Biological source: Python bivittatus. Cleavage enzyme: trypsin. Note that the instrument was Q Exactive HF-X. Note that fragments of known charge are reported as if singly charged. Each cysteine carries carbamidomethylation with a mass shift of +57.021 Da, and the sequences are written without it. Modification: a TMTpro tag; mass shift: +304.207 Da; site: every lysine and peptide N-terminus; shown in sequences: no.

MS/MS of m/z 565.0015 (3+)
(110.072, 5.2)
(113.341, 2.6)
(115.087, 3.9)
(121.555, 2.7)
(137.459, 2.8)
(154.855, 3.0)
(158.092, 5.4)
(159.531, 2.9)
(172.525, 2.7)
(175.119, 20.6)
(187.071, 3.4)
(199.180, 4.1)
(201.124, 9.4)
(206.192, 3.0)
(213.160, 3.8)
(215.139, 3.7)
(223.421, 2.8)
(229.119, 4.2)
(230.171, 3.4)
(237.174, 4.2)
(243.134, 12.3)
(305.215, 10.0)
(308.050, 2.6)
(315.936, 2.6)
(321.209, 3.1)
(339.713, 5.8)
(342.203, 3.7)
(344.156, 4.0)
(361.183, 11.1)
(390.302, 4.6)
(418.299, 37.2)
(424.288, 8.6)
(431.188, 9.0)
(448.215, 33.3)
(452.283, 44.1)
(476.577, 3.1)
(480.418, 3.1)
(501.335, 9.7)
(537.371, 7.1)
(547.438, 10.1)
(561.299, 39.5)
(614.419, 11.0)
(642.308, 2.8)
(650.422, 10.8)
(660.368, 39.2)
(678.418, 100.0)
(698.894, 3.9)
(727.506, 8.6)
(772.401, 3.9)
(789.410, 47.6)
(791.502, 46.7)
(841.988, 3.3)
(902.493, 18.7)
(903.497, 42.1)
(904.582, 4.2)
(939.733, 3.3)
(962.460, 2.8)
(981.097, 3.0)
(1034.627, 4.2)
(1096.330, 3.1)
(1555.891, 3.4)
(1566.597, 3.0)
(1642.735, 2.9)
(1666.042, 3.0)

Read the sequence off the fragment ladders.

Precursor m/z 565.0015 at 3+ works out to 1691.983 Da neutral mass.

y ions in order from the C-terminus, measured from water plus a proton (19.018):
y1 175.119: +156.101 = R
y 361.183: +186.064 = tentatively W, or A + D, or E + G, order unknown
y 448.215: +87.032 = S
y 561.299: +113.084 = L/I
y 660.368: +99.069 = V
y 789.410: +129.042 = E
y 902.493: +113.083 = L/I
The gap from the last y ion to the whole peptide (MH+) is 790.50, which corresponds to an unresolved gap

In the b series, reading runs from the N-terminus and begins at a proton (1.007):
b1 418.299: +417.292 = L/I with the terminal +304.21
b3 678.418: +260.119 = tentatively L/I + M(+15.99), or P + Y, order unknown
b4 791.502: +113.084 = L/I
b5 904.582: +113.080 = L/I

So far the sequence reads L[260.119]LLEVLS[186.064]R, with masses in place of the unread parts. L is written for L/I.

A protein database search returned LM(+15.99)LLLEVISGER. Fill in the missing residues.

260.119: M(+15.99)L, 260.119 by calculation
186.064: GE, 186.064 by calculation
The peptide's calculated mass is 1691.982 Da.

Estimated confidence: confident, 99%
Ion assignments:
678.418 → b3
789.410 → y7
791.502 → b4
561.299 → y5
660.368 → y6
418.299 → b1
448.215 → y4
175.119 → y1
902.493 → y8
243.134 → int LE
361.183 → y3
614.419 → b3-CH4SO
650.422 → a3
305.215 → whole tag
501.335 → b2-CH4SO
201.124 → int IS
431.188 → y4-NH3
727.506 → b4-CH4SO
158.092 → y1-NH3
390.302 → a1
904.582 → b5
229.119 → int EV
344.156 → y3-NH3
213.160 → int VI
215.139 → int LE-CO
342.203 → int LEV
187.071 → int GE